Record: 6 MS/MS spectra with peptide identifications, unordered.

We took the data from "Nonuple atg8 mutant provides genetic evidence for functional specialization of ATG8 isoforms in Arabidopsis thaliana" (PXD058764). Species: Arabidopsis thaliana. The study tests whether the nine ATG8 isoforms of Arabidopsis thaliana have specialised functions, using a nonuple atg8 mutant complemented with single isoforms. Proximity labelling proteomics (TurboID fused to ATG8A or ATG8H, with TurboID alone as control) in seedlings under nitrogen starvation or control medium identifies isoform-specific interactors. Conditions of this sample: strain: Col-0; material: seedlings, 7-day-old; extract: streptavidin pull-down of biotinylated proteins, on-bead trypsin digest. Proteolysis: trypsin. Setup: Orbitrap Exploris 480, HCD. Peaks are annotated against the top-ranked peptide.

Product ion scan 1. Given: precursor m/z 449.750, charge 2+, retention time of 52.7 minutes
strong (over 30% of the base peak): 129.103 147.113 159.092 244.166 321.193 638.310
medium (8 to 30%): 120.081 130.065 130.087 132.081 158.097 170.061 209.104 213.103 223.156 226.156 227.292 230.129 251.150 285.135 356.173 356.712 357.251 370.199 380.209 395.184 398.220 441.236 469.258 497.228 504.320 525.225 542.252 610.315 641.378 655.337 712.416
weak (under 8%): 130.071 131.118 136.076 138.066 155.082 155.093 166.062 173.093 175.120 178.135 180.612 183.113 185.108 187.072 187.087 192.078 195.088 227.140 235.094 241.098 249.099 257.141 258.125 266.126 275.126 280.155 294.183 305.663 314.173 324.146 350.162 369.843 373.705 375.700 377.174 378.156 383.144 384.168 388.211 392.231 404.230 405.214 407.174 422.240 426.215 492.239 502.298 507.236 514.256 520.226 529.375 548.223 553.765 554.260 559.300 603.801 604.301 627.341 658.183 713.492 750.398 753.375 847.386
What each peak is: y1+ +K (147.113); y2+ +P (244.166); y3+ +L (357.251); y4+ +F (504.320); y5+ +H (641.378); y5++ (321.193); y6+ +A (712.416); y6++ (356.712); b2+ +WA (258.125); b3+ +H (395.184); b4+ +F (542.252); b5+ +L (655.337); y1-H2O+ (129.103); y1-NH3+ (130.087); y2-H2O+ (226.156); y2-NH3+ (227.140); b3-H2O+ (377.174); a2+ (230.129); a4+ (514.256); a5+ (627.341); precursor-NH3++ (441.236); int(AH) (209.104); int(HF-CO) (257.141); int(HF) (285.135); int(AHF) (356.173); int(HFL) (398.220); int(AHFL) (469.258); imm. F (120.081); imm. W (159.092)
Interpretation: WAHFLPK (very high, 99%)
Modifications: none
Chemical formula: C46H63N11O8
Order not shown by the fragments: none

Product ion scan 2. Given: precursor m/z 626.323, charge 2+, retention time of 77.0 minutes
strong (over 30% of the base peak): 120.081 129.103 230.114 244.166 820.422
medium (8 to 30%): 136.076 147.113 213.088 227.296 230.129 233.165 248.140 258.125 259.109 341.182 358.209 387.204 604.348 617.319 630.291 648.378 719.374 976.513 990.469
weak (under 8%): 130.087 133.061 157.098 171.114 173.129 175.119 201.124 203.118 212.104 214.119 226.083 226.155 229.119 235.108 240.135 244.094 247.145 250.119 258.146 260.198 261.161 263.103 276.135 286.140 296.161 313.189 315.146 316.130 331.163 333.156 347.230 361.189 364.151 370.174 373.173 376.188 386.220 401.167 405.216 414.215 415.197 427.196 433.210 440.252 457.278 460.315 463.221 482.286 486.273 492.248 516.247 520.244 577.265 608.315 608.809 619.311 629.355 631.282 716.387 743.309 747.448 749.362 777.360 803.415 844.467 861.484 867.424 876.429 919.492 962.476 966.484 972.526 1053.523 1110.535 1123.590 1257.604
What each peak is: y1+ +K (147.113); y2+ +L (260.198); y3+ +S (347.230); y4+ +L (460.315); y6+ +GM (648.378); y7+ +V (747.448); y8+ +N (861.484); b2+ +FD (263.103); y1-H2O+ (129.103); y1-NH3+ (130.087); y8-NH3+ (844.467); y9-NH3+ (972.526); y9-H2O++ (486.273); a2+ (235.108); precursor-H2O++ (617.319); imm. F (120.081)
Interpretation: FDQNVGMLSLK (very high, 99%)
Modifications: none
Chemical formula: C55H90N14O17S
Order not shown by the fragments: F1-D2, G6-M7

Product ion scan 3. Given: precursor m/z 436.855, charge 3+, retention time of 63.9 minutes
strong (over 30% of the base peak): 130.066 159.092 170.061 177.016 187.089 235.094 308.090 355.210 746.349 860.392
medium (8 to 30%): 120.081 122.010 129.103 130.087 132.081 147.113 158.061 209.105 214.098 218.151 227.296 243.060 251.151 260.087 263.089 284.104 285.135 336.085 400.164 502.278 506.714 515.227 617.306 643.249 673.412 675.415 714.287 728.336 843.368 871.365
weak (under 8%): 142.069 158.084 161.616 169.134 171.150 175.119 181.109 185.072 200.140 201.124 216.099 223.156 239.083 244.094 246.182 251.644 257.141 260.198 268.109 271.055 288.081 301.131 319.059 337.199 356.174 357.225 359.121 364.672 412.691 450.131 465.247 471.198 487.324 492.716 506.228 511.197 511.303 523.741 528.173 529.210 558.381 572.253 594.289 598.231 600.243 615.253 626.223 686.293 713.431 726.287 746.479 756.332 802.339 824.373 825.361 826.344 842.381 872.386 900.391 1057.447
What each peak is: y1+ +K (147.113); y2+ +A (218.151); y3+ +H (355.210); y4+ +F (502.278); y4++ (251.644); y5+ +D (617.306); y6+ +E (746.349); y7+ +N (860.392); y8++ +W (523.741); b2+ +IC[Methylthio] (263.089); y1-H2O+ (129.103); y1-NH3+ (130.087); y2-H2O+ (200.140); y2-NH3+ (201.124); y3-H2O+ (337.199); y6-H2O+ (728.336); y6-H2O++ (364.672); y7-H2O+ (842.381); y7-NH3+ (843.368); y8-NH3++ (515.227); a2+ (235.094); int(HA-CO) (181.109); int(HA) (209.105); int(NE-CO) (216.099); int(NE) (244.094); int(FH-CO) (257.141); int(FH) (285.135); int(WN) (301.131); int(C[Methylthio]W-CO) (308.090); int(C[Methylthio]W) (336.085); int(FHA) (356.174); int(NED) (359.121); int(DFH) (400.164); int(C[Methylthio]WN) (450.131); int(DFHA) (471.198); int(EDFH) (529.210); imm. F (120.081); imm. W (159.092)
Interpretation: IC[Methylthio]WNEDFHAK (very high, 99%)
Modifications: methylthio (MMTS) blocking on C2
Chemical formula: C58H81N15O16S2
Order not shown by the fragments: I1-C2

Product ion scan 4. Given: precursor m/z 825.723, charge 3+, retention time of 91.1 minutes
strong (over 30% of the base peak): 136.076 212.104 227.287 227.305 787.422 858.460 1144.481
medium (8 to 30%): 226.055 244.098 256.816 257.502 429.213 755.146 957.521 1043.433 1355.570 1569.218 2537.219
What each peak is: y7+ (787.422); y8+ +A (858.460); y9+ +V (957.521); b10+ (1043.433); b11+ +T (1144.481); b13+ +PN (1355.570); int(PN) (212.104); imm. Y (136.076)
Interpretation: EDGLLHTAC[Methylthio]GTPNYVAPEVLSDK (high, 90%)
Modifications: methylthio (MMTS) blocking on C9
Chemical formula: C106H167N27O37S2
Order not shown by the fragments: E1-G10, P12-N13, P17-K23

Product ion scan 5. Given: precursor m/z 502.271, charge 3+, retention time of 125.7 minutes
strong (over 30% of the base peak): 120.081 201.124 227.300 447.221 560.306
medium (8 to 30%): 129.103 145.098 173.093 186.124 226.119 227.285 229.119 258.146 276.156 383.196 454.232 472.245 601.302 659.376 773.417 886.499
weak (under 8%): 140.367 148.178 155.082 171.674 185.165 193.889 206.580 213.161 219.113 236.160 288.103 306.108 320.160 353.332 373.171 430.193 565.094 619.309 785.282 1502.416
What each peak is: y2+ +EK (276.156); y4+ +GN (447.221); y5+ +L (560.306); y6+ +V (659.376); y7+ +N (773.417); y8+ +L (886.499); b2+ +DL (229.119); b5+ +ATA (472.245); b6+ +F (619.309); y1-H2O+ (129.103); y2-H2O+ (258.146); y3-NH3+ (373.171); y4-NH3+ (430.193); b4-H2O+ (383.196); b5-H2O+ (454.232); b6-H2O+ (601.302); a2+ (201.124); int(AT-CO) (145.098); int(AT-H2O) (155.082); int(AT) (173.093); int(VL-CO) (185.165); int(VL) (213.161); int(AF) (219.113); int(TAF) (320.160); imm. F (120.081)
Interpretation: DLATAFLNVLGNEK (very high, 99%)
Modifications: none
Chemical formula: C67H109N17O22
Order not shown by the fragments: D1-L2, A3-A5, G11-N12, E13-K14

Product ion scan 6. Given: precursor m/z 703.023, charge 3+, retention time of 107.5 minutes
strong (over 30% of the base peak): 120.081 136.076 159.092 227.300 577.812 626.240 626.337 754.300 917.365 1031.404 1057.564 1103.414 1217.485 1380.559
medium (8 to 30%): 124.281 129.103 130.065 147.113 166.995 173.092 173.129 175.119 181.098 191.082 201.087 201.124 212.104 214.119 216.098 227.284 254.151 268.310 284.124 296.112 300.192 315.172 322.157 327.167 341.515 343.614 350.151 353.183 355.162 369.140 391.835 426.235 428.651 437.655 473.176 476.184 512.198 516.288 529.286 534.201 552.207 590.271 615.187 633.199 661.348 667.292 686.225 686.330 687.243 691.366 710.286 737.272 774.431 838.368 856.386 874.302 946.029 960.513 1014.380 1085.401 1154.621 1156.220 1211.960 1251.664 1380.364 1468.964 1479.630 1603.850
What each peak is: y1+ +R (175.119); y5+ (661.348); y6+ +L (774.431); y7+ +W (960.513); y8+ +P (1057.564); y8++ (529.286); y9+ +P (1154.621); y9++ (577.812); y10+ +P (1251.664); y10++ (626.337); b2+ +EA (201.087); b9+ (856.386); b4-H2O+ (353.183); a2+ (173.092); int(PEG) (284.124); int(PEGA) (355.162); imm. W (159.092)
Interpretation: EALGMPEGAPPPWLINMQR (high, 90%)
Modifications: none
Chemical formula: C94H147N25O26S2
Order not shown by the fragments: E1-A2, L3-A9, I15-Q18